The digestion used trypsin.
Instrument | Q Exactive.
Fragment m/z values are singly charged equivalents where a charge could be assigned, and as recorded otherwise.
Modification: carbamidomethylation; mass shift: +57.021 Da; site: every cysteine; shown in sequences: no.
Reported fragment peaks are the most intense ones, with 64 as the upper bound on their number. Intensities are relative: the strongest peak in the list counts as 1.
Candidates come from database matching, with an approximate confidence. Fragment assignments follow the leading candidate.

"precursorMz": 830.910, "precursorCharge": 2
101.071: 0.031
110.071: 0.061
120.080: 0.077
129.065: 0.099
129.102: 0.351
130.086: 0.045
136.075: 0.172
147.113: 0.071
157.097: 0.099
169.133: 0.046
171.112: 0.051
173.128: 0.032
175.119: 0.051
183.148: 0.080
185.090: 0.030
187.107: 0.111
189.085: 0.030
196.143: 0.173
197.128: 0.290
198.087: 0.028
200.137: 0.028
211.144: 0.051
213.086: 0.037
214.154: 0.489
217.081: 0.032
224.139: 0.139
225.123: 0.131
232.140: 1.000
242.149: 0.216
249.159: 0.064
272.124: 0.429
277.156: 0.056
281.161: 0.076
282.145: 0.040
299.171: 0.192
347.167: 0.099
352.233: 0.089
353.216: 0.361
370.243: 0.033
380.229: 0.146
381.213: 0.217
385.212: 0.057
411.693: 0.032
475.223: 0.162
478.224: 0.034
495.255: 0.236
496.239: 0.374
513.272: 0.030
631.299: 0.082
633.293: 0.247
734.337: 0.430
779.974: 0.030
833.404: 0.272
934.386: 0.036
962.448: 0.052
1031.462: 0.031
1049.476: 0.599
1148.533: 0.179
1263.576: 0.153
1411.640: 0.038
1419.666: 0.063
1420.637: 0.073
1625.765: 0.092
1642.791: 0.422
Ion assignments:
mz,ion
101.071,a1
129.065,int(GA)
129.102,int(GV-CO)
157.097,int(GV)
171.112,int(LG)
175.119,y1
187.107,int(VS)
189.085,int(SE-CO)
214.154,a2
217.081,int(SE)
224.139,b2-H2O
225.123,b2-NH3
232.140,y2
242.149,b2
272.124,int(GVD)
281.161,b3-H2O
282.145,b3-NH3
299.171,b3
347.167,y3
380.229,b4-H2O
381.213,b4-NH3
475.223,y5
495.255,b5-H2O
496.239,b5-NH3
513.272,b5
633.293,y7
734.337,y8
833.404,y9
962.448,y10
1031.462,y11-H2O
1049.476,y11
1148.533,y12
1263.576,y13
1419.666,y15
Hits:
1. QLGVDVSEVTGTGAN[+0.9840]GR (99%)
Modified residues: deamidation on N15
Chemical formula: C67H113N21O28
Monoisotopic mass: 1659.8064 Da
Explained intensity: 72%
Bonds covered: 13 of 16
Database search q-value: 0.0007
Neutral mass: 1659.805 Da